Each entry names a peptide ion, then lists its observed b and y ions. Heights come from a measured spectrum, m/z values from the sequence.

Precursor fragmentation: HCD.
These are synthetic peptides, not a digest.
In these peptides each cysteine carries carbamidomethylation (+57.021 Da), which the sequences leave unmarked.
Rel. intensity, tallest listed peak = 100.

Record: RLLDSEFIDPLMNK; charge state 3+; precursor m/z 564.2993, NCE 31
147.113=23 y1
261.156=20 y2
301.670=17 y5++
359.184=2 y6++
392.196=14 y3
498.303=15 b4
505.280=10 y4
585.336=12 b5
602.333=85 y5
714.378=100 b6
717.360=46 y6
830.444=16 y7
861.446=75 b7
977.512=8 y8
1089.557=7 b9

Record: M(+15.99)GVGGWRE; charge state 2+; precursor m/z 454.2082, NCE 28
148.060=1 y1
205.064=22 b2
274.135=1 y4++
302.646=1 y5++
304.133=28 b3
352.180=2 y6++
361.154=1 b4
380.682=1 b7++
490.241=5 y3
547.262=11 y4
604.284=100 y5
703.352=15 y6
760.374=17 y7

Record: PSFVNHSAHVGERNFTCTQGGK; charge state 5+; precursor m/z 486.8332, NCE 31
131.081=6 y3++
147.113=73 y1
185.092=41 b2
204.134=28 y2
261.156=74 y3
326.491=11 b9+++
332.160=12 b3
341.669=10 b6++
376.174=10 y7++
385.185=14 b7++
389.214=40 y4
420.704=18 b8++
431.229=10 b4
489.233=56 b9++
490.262=57 y5
511.583=17 b14+++
538.767=7 b10++
545.272=23 b5
554.599=8 y15+++
560.606=32 b15+++
567.278=17 b11++
583.609=17 y16+++
594.289=45 b16+++
629.296=35 y17+++
649.301=11 y11++
650.293=45 y6
667.310=32 y18+++
677.812=100 y12++
682.331=14 b6
700.333=21 y19+++
727.346=37 y13++
795.876=10 y14++
840.400=13 b8
840.406=13 b15++
874.910=12 y16++